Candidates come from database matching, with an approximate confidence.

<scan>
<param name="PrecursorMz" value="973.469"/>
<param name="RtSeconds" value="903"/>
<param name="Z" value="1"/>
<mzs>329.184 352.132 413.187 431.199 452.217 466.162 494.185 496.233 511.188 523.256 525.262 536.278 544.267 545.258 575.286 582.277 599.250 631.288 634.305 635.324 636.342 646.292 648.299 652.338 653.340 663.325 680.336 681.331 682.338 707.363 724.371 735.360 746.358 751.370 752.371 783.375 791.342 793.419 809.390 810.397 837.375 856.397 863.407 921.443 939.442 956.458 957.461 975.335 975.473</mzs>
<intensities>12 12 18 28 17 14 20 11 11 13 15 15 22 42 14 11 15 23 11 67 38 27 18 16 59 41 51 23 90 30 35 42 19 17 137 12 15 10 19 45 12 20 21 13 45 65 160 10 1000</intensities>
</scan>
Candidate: EVVTNHAGF, probability 0.90
Formula: C43H64N12O14
Bond coverage: 4 of 8
Source protein: Phospholipid transfer protein (PLTP, P55058)
Position in protein: 447-455
Organism: Homo sapiens
Observed mass: 972.462 Da
Residues whose order the peaks leave open: E1-V3, T4-N5, G8-F9
Peak identities: {"y4": 431.199, "y6": 646.292, "b6": 680.336, "b7": 751.370, "y4-H2O": 413.187, "b5-H2O": 525.262, "a6": 652.338, "p-NH3": 956.458, "b6 isotope": 681.331}

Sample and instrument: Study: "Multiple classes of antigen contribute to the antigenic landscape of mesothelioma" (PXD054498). The sample comes from Homo sapiens. No digest: the peptides were measured without adding a protease. Acquired on Bruker Daltonics timsTOF series.